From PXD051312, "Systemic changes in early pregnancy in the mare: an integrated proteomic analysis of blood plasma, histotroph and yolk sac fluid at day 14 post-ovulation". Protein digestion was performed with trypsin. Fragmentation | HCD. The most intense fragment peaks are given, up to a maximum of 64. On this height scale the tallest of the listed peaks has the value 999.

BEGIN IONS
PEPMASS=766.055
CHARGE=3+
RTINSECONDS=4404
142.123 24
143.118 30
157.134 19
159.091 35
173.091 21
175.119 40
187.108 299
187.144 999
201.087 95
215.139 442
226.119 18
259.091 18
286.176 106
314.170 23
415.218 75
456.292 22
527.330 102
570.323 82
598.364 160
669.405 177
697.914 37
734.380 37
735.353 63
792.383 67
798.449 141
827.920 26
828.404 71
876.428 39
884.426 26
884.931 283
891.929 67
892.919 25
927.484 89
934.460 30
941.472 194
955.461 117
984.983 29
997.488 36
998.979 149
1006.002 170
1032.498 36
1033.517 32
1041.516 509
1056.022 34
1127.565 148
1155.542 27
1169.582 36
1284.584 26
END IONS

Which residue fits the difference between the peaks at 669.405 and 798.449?
With a residue mass of 129.043, glutamate (E) matches the gap of 129.044.

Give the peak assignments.
y2 at 187.108; y4 at 456.292; y5 at 527.330; y6 at 598.364; y7 at 669.405; y8 at 798.449; y9 at 927.484; y11 at 1127.565; y15++ at 792.383; y16++ at 827.920; y17++ at 884.931; y18++ at 941.472; y19++ at 1006.002; y20++ at 1041.516; b2 at 215.139; b3 at 286.176; b4 at 415.218; b11 at 1169.582; b19++ at 998.979; y19-NH3++ at 997.488; y20-H2O++ at 1032.498; b17-H2O++ at 876.428; a2 at 187.144; int AE-CO at 173.091; int AE at 201.087; int EE at 259.091; int LAE at 314.170

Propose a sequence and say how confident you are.
TLAEINANRADAEEEAAARIPA (0.99)

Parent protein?
Cytoplasmic dynein 1 intermediate chain 2 (DYNC1I2, F6WDD0), residues 629 to 650; number of other genes with the same peptide: 1.

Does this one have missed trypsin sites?
The count is 2, after R9 and R19.